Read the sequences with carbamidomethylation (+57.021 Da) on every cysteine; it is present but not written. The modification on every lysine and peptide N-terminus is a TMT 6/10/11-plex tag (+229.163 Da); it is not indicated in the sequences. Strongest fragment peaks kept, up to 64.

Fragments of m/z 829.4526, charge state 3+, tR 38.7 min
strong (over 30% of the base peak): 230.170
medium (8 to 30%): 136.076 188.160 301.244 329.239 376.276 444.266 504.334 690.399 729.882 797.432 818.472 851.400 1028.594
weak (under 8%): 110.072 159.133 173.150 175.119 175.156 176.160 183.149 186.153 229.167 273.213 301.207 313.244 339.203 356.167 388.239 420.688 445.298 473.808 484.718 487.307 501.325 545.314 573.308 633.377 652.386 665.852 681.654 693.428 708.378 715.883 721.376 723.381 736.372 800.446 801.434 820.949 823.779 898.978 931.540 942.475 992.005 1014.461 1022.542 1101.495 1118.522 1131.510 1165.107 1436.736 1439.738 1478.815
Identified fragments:
376.276 → y(1) +K
504.334 → y(2) +Q
633.377 → y(3) +Q[+0.9840]
690.399 → y(4) +G
931.540 → y(6) +IQ
1028.594 → y(7) +P
693.428 → y(8)^2 +K
329.239 → b(1) +V
444.266 → b(2) +D
573.308 → b(3) +E
736.372 → b(4) +Y
851.400 → b(5) +D
1014.461 → b(6) +Y
1101.495 → b(7) +S
729.882 → b(8)^2 +K
898.978 → b(11)^2 +PIQ
992.005 → b(13)^2 +GQ[+0.9840]
487.307 → y(2)-NH3
801.434 → y(5)-NH3
301.244 → a(1)
545.314 → a(3)
708.378 → a(4)
823.779 → parent-NH3^3
339.203 → int. PIQ
445.298 → int. SK
136.076 → immonium Y
230.170 → tag ion
First choice: VDEYDYSKPIQGQ[+0.9840]QK
Confidence in the match: firm
Chemical formula: C103[13C]12H179N22[15N]3O35; Calculated mass: 2485.3309 Da; Intensity explained: 67%; Bonds covered: 13 of 14; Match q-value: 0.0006; Measured neutral mass: 2485.336 Da; Stretches of unproven order: I10-Q11

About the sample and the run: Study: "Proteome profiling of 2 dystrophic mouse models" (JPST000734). The sample originates from Mus musculus. Recorded for this sample: strain: C57BL/6 background; material: tibialis anterior muscle; health: mixed: healthy and Duchenne muscular dystrophy models; time: 16 weeks of age; multiplexed genotypes: wild type, mdx, mdx52 (3 mice each); fraction: IEF fraction 36. The proteins underwent trypsin digestion. Spectra were recorded on Q Exactive using HCD fragmentation.